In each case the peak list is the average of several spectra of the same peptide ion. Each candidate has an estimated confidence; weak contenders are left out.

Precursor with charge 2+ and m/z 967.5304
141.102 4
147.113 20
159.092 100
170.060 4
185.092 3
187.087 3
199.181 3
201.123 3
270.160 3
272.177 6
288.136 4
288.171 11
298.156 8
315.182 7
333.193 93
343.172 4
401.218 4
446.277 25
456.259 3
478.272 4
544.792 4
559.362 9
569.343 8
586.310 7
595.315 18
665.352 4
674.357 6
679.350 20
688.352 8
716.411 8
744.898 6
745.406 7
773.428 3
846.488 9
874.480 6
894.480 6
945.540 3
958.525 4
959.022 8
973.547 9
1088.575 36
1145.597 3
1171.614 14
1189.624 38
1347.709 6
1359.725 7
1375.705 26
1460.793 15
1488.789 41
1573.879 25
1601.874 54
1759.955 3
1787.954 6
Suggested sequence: RGELLFGTVDTWLIWK, 99%
Modified residues: none
Molecular formula: C93H140N22O23
Theoretical neutral mass: 1933.0462 Da
Explained intensity: 91%
Cleavages seen: 13 of 15
From protein: Glycerol kinase (glpK, P0A6F3)
Protein's organism: Escherichia coli
Residues the ladder does not order: R1-E3
Peak identities: 147.113 is y1 | 159.092 is imm. W | 201.123 is internal TV | 288.136 is internal TW | 315.182 is a3 | 333.193 is y2 | 343.172 is b3 | 401.218 is internal TWL | 446.277 is y3 | 456.259 is b4 | 478.272 is b9-H2O 2+ | 544.792 is b10 2+ | 559.362 is y4 | 569.343 is b5 | 586.310 is b11-H2O 2+ | 595.315 is b11 2+ | 674.357 is y11-H2O 2+ | 679.350 is b12-H2O 2+ | 688.352 is b12 2+ | 716.411 is b6 | 744.898 is b13 2+ | 745.406 is b13 2+ isotope | 773.428 is b7 | 846.488 is y6 | 874.480 is b8 | 894.480 is b15 2+ | 958.525 is parent-H2O 2+ | 959.022 is parent-NH3 2+ | 973.547 is b9 | 1088.575 is b10 | 1171.614 is b11-H2O | 1189.624 is b11 | 1347.709 is y11-H2O | 1375.705 is b12 | 1460.793 is y12-H2O | 1488.789 is b13 | 1573.879 is y13-H2O | 1601.874 is b14 | 1759.955 is y15-H2O | 1787.954 is b15

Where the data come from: Derived from Escherichia coli. Note that fragmentation was by HCD.